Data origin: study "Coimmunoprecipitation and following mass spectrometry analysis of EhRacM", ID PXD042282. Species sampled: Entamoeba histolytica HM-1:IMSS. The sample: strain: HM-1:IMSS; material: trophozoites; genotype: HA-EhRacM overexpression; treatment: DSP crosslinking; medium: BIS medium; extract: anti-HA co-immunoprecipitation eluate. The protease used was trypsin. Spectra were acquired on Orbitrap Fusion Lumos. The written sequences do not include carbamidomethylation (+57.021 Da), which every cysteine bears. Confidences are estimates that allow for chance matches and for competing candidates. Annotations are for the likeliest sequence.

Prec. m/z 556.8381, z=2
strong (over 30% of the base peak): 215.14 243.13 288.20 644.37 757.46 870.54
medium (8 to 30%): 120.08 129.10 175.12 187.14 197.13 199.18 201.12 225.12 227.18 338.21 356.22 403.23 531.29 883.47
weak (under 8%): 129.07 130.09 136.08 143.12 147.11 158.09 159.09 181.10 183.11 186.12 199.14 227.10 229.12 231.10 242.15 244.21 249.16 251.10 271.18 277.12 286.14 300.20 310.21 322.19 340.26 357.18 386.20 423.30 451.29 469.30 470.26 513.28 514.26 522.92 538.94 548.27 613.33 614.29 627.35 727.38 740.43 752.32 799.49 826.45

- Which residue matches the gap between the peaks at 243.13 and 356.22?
  Subtraction gives 113.09, which matches the residue mass of leucine or isoleucine (L/I) (113.08).

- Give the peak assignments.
  175.12 → y1
288.20 → y2
403.23 → y3
531.29 → y4
644.37 → y5
757.46 → y6
870.54 → y7
243.13 → b2
356.22 → b3
469.30 → b4
158.09 → y1-NH3
271.18 → y2-NH3
386.20 → y3-NH3
513.28 → y4-H2O
514.26 → y4-NH3
627.35 → y5-NH3
740.43 → y6-NH3
225.12 → b2-H2O
338.21 → b3-H2O
451.29 → b4-H2O
215.14 → a2
199.18 → IL-CO internal
201.12 → DL-CO internal
227.18 → IL internal
229.12 → DL internal
242.15 → LQ internal
340.26 → ILI internal
357.18 → LQD internal
470.26 → ILQD internal

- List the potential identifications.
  {"EILILQDLR": "99%"}